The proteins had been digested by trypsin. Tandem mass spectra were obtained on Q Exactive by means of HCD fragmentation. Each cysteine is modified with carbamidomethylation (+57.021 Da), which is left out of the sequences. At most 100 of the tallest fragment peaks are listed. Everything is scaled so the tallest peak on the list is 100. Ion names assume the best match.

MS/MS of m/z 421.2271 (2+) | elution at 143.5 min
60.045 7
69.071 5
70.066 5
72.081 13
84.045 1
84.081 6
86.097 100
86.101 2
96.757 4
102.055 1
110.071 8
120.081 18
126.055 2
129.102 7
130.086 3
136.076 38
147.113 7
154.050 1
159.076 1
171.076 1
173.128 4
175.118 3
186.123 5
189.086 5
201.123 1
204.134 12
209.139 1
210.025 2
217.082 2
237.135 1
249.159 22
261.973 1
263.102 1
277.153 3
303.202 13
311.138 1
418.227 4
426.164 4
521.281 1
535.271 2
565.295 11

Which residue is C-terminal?
It is lysine (K).

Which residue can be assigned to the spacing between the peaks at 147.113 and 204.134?
The peaks are 57.021 apart, matching glycine (G) with residue mass 57.021.

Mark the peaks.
{"imm. V": 72.081, "imm. K-NH3": 84.081, "imm. L/I": 86.097, "imm. F": 120.081, "y1-H2O": 129.102, "y1-NH3": 130.086, "imm. Y": 136.076, "y1": 147.113, "y2-H2O": 186.123, "y2": 204.134, "a2": 249.159, "FD internal": 263.102, "b2": 277.153, "y3": 303.202, "YF internal": 311.138, "y4": 418.227, "YFD internal": 426.164, "y5": 565.295}

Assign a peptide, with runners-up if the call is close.
IYFDVGK, probability 99%

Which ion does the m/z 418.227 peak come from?
At m/z 418.227: y4, corresponding to the last 4 residues (DVGK), charge 1+.

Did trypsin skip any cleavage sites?
None.

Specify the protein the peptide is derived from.
Transcriptional activator protein Pur-alpha (TRIADDRAFT_51711, B3RKP5, Trichoplax adhaerens), residues 221 to 227.